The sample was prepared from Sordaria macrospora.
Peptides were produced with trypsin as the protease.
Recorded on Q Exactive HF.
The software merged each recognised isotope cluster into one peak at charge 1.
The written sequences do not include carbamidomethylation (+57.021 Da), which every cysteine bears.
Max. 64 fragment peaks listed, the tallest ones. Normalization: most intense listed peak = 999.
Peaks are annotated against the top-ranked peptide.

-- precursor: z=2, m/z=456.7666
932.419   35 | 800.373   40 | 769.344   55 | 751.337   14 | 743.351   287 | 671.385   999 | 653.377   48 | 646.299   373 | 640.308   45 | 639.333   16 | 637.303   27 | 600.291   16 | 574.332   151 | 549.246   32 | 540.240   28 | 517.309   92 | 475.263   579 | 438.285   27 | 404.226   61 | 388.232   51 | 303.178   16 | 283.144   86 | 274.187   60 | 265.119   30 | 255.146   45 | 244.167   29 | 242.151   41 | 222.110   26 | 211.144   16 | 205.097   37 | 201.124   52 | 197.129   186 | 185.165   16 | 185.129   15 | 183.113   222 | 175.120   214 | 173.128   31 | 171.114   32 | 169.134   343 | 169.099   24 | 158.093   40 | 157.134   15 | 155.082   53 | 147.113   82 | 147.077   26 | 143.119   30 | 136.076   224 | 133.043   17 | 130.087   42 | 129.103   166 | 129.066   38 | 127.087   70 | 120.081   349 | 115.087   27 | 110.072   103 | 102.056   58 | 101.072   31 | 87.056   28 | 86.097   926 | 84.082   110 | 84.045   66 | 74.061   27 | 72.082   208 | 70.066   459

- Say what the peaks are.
  * 175.120 = y1
* 388.232 = y4
* 475.263 = y5
* 574.332 = y6
* 671.385 = y7
* 129.066 = b2
* 242.151 = b3
* 158.093 = y1-NH3
* 653.377 = y7-H2O
* 101.072 = a2
* 143.119 = int GL-CO
* 169.134 = int PV-CO
* 171.114 = int GL
* 197.129 = int PV
* 211.144 = int LP
* 70.066 = imm. P
* 72.082 = imm. V
* 86.097 = imm. L/I

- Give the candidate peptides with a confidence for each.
  AGLPVSAAAR (99%)

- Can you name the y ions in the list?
  y1, y4, y5, y6 and y7.

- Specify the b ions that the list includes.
  b2 and b3.

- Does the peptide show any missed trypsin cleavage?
  Zero missed sites.